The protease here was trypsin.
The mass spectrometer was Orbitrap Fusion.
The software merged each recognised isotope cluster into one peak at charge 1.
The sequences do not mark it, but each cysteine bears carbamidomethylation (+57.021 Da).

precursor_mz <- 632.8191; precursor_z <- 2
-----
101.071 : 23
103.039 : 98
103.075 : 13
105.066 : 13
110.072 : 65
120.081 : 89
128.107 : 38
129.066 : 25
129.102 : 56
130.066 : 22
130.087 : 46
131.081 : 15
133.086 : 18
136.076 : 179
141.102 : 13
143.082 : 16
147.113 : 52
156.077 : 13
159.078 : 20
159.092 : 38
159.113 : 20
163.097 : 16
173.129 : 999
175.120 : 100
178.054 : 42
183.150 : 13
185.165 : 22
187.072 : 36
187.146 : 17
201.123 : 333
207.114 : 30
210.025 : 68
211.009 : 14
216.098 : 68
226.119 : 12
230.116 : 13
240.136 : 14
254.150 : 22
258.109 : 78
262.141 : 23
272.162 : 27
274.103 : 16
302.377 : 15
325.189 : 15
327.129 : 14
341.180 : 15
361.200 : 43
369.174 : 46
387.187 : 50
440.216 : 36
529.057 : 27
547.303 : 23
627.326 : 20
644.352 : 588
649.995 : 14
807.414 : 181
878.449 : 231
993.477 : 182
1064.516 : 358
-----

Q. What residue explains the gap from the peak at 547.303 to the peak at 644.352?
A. They sit 97.049 apart, and that matches proline (P) (residue mass 97.053).

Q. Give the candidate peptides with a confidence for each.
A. SIADAYPSVWR, secure

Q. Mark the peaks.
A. 136.076 immonium Y, 159.092 immonium W, 173.129 a2, 175.120 y1, 187.072 int. AD, 201.123 b2, 254.150 b3-H2O, 258.109 int. ADA, 272.162 b3, 361.200 y2, 369.174 b4-H2O, 387.187 b4, 440.216 b5-H2O, 547.303 y4, 627.326 y5-NH3, 644.352 y5, 807.414 y6, 878.449 y7, 993.477 y8, 1064.516 y9

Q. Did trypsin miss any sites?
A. No missed sites.

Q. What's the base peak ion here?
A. The peak at m/z 173.129 is a2: the first 2 residues (SI), charge 1+, minus CO.